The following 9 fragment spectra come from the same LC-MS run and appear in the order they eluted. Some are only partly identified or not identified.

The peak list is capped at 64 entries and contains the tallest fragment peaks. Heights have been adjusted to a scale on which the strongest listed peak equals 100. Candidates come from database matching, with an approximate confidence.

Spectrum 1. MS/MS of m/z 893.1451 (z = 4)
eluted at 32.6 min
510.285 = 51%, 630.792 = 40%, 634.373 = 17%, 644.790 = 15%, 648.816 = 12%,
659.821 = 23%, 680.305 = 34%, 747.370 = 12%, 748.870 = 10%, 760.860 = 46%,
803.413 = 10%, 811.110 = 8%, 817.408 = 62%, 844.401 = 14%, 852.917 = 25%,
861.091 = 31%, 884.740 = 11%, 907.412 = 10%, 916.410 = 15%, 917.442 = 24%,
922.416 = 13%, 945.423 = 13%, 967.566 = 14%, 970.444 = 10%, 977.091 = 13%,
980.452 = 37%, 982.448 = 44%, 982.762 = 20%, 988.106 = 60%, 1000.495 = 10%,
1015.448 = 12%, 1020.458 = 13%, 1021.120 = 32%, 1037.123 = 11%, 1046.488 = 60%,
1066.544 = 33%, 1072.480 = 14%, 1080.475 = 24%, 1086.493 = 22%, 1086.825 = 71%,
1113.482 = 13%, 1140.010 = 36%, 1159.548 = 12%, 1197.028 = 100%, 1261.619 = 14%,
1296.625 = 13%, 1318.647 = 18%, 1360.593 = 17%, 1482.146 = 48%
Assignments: 510.285 = y5+, 648.816 = b11++, 760.860 = b13++, 817.408 = b14++, 844.401 = b15-NH3++, 852.917 = b15++, 917.442 = b16++, 922.416 = b24+++, 1046.488 = b18++, 1159.548 = b10+, 1197.028 = b21++, 1296.625 = b11+
Leading candidate: NRPGLSYHYAHSHLAEEEGEDKEDS[+79.9663]QPPTPV (0.80) or NRPGLSYHYAHSHLAEEEGEDKEDSQPPT[+79.9663]PV (0.10)
Protein's organism: Homo sapiens

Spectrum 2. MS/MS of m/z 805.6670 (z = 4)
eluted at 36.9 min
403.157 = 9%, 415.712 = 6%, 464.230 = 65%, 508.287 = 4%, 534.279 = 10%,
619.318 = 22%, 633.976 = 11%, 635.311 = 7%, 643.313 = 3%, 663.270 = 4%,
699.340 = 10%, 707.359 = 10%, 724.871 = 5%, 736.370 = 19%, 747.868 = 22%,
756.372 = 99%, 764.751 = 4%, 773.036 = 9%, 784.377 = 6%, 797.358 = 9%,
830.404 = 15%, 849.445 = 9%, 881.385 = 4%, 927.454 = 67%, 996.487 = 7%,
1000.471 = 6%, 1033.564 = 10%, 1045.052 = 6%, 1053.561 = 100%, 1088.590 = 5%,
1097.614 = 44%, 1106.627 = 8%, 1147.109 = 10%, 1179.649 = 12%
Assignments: 415.712 = y7++, 464.230 = y8++, 508.287 = b11-H3PO4++, 534.279 = b6-H3PO4+, 764.751 = b23+++, 830.404 = y7+, 927.454 = y8+, 1000.471 = b10+, 1033.564 = b22-H3PO4++, 1045.052 = y20-NH3++, 1053.561 = y20++, 1097.614 = b23-H3PO4++
Leading candidate: GPRPGS[+79.9663]PSALLPGPGRPPPPPTKPPETEAQR selected as M+1 (0.55) or GPRPGSPS[+79.9663]ALLPGPGRPPPPPTKPPETEAQR selected as M+1 (0.05) or none of these (0.40)

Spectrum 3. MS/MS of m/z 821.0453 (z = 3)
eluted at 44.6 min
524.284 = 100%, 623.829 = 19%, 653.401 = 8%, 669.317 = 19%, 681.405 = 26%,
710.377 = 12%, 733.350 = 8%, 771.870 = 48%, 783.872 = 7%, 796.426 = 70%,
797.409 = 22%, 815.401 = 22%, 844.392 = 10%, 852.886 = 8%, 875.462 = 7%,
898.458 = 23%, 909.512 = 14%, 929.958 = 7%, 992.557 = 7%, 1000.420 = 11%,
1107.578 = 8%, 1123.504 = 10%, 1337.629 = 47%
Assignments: 524.284 = y5+, 653.401 = a6+, 669.317 = b12-H3PO4++, 681.405 = b6+, 710.377 = y7+, 733.350 = b13-H3PO4++, 783.872 = b14-H3PO4++, 796.426 = b7+, 797.409 = y8+, 898.458 = y9+, 909.512 = b8+, 992.557 = b9-H3PO4+, 1107.578 = b10-H3PO4+, 1337.629 = b12-H3PO4+
Leading candidate: IRQPSVDLT[+79.9663]DDDQTSSVPHSAI (0.90)
Backbone bonds with an ion: 7 of 21 | Protein's organism: Homo sapiens | Residues whose order the peaks leave open: I1-V6, T9-Q13, S16-V17, P18-I22

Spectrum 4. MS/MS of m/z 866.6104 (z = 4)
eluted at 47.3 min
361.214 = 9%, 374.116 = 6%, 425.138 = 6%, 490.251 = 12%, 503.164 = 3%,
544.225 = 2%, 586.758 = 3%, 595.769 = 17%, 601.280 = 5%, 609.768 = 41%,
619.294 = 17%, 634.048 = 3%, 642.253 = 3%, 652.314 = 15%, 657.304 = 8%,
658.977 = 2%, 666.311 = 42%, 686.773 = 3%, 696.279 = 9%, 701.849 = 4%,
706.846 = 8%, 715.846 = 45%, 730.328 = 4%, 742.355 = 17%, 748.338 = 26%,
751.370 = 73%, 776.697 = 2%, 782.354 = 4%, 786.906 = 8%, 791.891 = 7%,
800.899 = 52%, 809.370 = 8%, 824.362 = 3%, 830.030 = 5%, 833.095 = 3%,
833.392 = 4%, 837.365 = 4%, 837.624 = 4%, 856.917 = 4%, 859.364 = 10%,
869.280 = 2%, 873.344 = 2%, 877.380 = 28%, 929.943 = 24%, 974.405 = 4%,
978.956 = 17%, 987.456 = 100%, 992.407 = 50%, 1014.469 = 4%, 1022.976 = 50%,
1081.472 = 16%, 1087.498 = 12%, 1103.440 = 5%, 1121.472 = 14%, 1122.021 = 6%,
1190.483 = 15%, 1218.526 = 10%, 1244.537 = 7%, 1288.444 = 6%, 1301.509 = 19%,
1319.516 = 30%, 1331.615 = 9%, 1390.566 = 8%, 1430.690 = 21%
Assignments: nothing assigned
Leading candidate: unassigned

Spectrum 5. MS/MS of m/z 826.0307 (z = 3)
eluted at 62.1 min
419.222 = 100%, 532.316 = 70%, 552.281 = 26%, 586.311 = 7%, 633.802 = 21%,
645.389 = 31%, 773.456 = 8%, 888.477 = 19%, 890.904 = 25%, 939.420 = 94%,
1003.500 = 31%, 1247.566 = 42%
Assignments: 419.222 = y4+, 645.389 = y6+, 773.456 = y7+, 888.477 = y8+, 1003.500 = y9+, 1247.566 = y11+
Leading candidate: S[+79.9663]QLSFAEDISADEDDQILSQGK (0.40) or SQLS[+79.9663]FAEDISADEDDQILSQGK (0.35) or SQLSFAEDIS[+79.9663]ADEDDQILSQGK (0.10)
Protein's organism: Homo sapiens

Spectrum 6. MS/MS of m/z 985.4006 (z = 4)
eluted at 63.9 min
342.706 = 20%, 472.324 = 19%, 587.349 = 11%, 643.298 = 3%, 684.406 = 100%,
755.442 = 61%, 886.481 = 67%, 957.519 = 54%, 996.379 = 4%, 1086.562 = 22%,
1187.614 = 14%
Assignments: 342.706 = y6++, 472.324 = y4+, 587.349 = y5+, 643.298 = b6+, 684.406 = y6+, 755.442 = y7+, 886.481 = y8+, 957.519 = y9+, 1086.562 = y10+, 1187.614 = y11+
Leading candidate: IDEPSTPYHS[+79.9663]M[+15.9949]MGDDEDAC[+57.0215]SDTEATEAMAPDILAR selected as M+1 (0.20) or IDEPST[+79.9663]PYHSM[+15.9949]MGDDEDAC[+57.0215]SDTEATEAMAPDILAR selected as M+1 (0.20) or IDEPSTPYHSM[+15.9949]MGDDEDAC[+57.0215]S[+79.9663]DTEATEAMAPDILAR selected as M+1 (0.20) or IDEPSTPYHSM[+15.9949]MGDDEDAC[+57.0215]SDT[+79.9663]EATEAMAPDILAR selected as M+1 (0.10) or none of these (0.30)

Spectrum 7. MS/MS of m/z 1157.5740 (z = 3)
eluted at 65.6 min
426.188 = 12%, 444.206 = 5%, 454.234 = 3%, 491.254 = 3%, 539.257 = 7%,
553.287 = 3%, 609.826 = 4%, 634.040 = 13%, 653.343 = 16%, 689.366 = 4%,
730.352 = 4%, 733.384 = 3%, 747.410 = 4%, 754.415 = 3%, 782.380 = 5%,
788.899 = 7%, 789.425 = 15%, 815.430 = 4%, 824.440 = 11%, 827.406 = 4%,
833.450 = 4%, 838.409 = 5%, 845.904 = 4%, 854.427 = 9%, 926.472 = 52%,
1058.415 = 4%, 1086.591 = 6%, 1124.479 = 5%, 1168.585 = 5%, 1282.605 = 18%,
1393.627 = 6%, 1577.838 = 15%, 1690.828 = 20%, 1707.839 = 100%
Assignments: 454.234 = y4+, 491.254 = b5-H3PO4+, 730.352 = y6+, 747.410 = b15-H3PO4++, 833.450 = b17-H3PO4++, 838.409 = b16-NH3++, 845.904 = y15-NH3++, 854.427 = y15++, 926.472 = y8+, 1168.585 = y10+, 1282.605 = y11+, 1393.627 = y12-NH3+, 1690.828 = y15-NH3+, 1707.839 = y15+
Leading candidate: S[+79.9663]PPVQPHTPVTISLGTAPSLQNNQPVEFNHAI (0.40) or SPPVQPHTPVTIS[+79.9663]LGTAPSLQNNQPVEFNHAI (0.20) or SPPVQPHT[+79.9663]PVTISLGTAPSLQNNQPVEFNHAI (0.20) or SPPVQPHTPVT[+79.9663]ISLGTAPSLQNNQPVEFNHAI (0.10)
Protein's organism: Homo sapiens

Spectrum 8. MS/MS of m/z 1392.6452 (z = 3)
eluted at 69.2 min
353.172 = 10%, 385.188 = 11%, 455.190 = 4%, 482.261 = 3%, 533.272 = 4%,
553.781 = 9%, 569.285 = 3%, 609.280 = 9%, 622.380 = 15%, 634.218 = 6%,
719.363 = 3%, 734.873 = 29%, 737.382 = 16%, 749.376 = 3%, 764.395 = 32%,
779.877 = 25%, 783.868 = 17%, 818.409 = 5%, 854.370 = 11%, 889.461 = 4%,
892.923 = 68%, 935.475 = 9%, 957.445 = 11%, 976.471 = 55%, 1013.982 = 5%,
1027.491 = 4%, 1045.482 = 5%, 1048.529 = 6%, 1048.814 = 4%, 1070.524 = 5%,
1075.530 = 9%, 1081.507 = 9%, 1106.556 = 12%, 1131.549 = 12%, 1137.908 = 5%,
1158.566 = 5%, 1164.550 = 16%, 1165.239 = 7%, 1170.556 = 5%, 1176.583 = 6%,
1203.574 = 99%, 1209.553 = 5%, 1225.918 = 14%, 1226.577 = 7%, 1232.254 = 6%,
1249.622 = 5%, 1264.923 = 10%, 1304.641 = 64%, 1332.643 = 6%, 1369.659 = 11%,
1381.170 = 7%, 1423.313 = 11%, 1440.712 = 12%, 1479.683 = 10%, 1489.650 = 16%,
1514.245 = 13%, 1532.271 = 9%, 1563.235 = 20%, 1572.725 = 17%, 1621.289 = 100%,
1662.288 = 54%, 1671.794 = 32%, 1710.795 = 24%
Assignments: 482.261 = b5+, 569.285 = b6+, 719.363 = b8-H2O+, 734.873 = y13-H3PO4++, 737.382 = b8+, 764.395 = y6+, 783.868 = y13++, 935.475 = b10+, 976.471 = y8+, 1045.482 = y9-H3PO4+, 1158.566 = y10-H3PO4+, 1209.553 = y21++, 1479.683 = y27-H3PO4++, 1710.795 = y31-H2O++
Leading candidate: LAEAPSPAPTPSPTPVEDLGPQTSTS[+79.9663]PGRLS[+79.9663]PDFAEELR selected as M+1 (0.30) or LAEAPSPAPTPSPT[+79.9663]PVEDLGPQTSTSPGRLS[+79.9663]PDFAEELR selected as M+1 (0.15) or LAEAPSPAPTPS[+79.9663]PTPVEDLGPQTSTSPGRLS[+79.9663]PDFAEELR selected as M+1 (0.15) or LAEAPSPAPTPSPTPVEDLGPQTS[+79.9663]TSPGRLS[+79.9663]PDFAEELR selected as M+1 (0.10) or none of these (0.30)

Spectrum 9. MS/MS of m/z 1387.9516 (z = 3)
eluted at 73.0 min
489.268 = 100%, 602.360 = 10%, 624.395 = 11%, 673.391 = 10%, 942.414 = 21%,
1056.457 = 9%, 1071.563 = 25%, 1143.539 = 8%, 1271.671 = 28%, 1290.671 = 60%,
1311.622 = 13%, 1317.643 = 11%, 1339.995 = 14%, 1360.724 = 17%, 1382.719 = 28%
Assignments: 489.268 = y5+, 673.391 = y7+, 942.414 = b7+, 1056.457 = b8+, 1071.563 = y11-H3PO4+
Leading candidate: FHINWEDNTEKLEDAESS[+79.9663]NPNLQSLLS[+79.9663]TDALPSASK selected as M+1 (0.10) or FHINWEDNTEKLEDAES[+79.9663]SNPNLQSLLS[+79.9663]TDALPSASK selected as M+1 (0.10) or FHINWEDNT[+79.9663]EKLEDAESSNPNLQSLLS[+79.9663]TDALPSASK selected as M+1 (0.05) or none of these (0.75)

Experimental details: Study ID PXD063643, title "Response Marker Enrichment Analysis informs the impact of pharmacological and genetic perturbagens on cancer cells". The analysed material came from Homo sapiens. Experimental condition: strain: HL-60; material: acute myeloid leukaemia cell line cells; health: acute myeloid leukaemia; extract: phosphopeptide enrichment (TiO2). The digestion used trypsin. Note that the instrument was Q Exactive.